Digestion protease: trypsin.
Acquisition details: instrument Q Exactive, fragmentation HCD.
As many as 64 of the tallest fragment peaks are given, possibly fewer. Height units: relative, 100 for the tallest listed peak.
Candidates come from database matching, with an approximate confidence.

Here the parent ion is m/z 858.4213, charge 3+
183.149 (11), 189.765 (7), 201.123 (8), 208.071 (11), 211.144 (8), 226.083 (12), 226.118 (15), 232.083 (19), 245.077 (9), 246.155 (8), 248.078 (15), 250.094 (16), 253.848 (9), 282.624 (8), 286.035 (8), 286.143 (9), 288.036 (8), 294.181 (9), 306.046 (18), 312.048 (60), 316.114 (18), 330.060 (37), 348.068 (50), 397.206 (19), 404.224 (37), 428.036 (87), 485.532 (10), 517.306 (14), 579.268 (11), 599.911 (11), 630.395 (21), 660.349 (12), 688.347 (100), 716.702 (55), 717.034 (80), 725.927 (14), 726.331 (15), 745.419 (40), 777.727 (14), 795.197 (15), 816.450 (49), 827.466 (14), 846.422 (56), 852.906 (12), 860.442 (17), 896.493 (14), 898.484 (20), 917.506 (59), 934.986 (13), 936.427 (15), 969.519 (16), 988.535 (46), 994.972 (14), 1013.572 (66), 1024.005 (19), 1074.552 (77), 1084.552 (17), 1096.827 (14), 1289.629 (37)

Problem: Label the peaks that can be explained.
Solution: 688.347: b6, 917.506: y8, 816.450: y7, 988.535: y9, 745.419: y6, 1289.629: y12, 404.224: y3, 630.395: y5, 898.484: b8, 397.206: int. PIAD, 316.114: int. ADE, 1084.552: b10, 969.519: b9, 517.306: y4, 660.349: a6

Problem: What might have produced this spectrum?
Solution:
1) TLRDAMPIADEAGDEATADLLTQR, secure

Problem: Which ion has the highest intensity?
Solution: The signal at m/z 688.347 is annotated b6: the first 6 residues (TLRDAM), charge 1+.

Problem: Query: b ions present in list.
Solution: b6, b8, b9 and b10.

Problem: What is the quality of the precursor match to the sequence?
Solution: The m/z should be 858.4219 in theory, so the error is -0.7 ppm.